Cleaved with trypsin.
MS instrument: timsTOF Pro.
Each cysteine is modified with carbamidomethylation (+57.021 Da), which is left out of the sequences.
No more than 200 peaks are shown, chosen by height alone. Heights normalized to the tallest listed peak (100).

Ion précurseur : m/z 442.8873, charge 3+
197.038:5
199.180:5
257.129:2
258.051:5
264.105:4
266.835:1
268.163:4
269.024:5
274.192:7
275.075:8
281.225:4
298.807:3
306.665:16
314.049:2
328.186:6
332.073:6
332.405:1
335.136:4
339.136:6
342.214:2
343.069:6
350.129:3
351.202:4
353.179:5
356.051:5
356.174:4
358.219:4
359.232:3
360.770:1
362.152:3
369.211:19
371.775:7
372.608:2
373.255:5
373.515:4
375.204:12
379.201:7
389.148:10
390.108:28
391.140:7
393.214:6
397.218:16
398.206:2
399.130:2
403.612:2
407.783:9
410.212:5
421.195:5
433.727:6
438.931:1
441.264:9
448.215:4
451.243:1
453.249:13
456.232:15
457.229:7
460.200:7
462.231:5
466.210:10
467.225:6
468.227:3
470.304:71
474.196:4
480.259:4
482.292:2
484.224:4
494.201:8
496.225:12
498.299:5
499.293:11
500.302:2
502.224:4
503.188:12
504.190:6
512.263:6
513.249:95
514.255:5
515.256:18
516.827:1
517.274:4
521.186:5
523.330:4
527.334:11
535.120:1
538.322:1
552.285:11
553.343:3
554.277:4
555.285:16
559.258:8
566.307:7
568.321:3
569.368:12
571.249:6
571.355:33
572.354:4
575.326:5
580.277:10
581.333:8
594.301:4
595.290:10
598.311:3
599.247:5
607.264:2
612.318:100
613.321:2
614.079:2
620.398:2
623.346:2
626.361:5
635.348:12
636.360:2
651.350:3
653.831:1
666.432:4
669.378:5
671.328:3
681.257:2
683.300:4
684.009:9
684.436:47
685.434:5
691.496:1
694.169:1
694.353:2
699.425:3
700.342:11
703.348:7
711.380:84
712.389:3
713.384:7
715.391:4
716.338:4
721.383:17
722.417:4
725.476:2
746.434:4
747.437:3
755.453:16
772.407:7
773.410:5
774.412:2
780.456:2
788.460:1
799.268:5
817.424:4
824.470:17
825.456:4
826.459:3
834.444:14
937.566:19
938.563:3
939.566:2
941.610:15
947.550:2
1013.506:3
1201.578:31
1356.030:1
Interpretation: NCDLIVVGSHGR
Confidence in the match: very strong
Modified residues: only the fixed ones; Formula: C54H91N19O18S; Calculated monoisotopic mass: 1325.6510 Da; Precursor error: -8.2 ppm; Matched intensity: 35%; Cleavages seen: 7 of 11; Observed mass: 1325.640 Da
What each peak is: y5²⁺ at 257.129 | b2-NH3 at 258.051 | b2 at 275.075 | y6²⁺ at 306.665 | int(CDL) at 389.148 | b3 at 390.108 | y4 at 456.232 | y5-NH3 at 496.225 | b4 at 503.188 | b4 isotope at 504.190 | y5 at 513.249 | y5 isotope at 514.255 | y6-H2O at 594.301 | y6-NH3 at 595.290 | b5-NH3 at 599.247 | y6 at 612.318 | y6 isotope at 613.321 | y7-NH3 at 694.353 | y7 at 711.380 | y7 isotope at 712.389 | y8 at 824.470 | y9 at 937.566 | y9 isotope at 938.563 | y9 2nd isotope at 939.566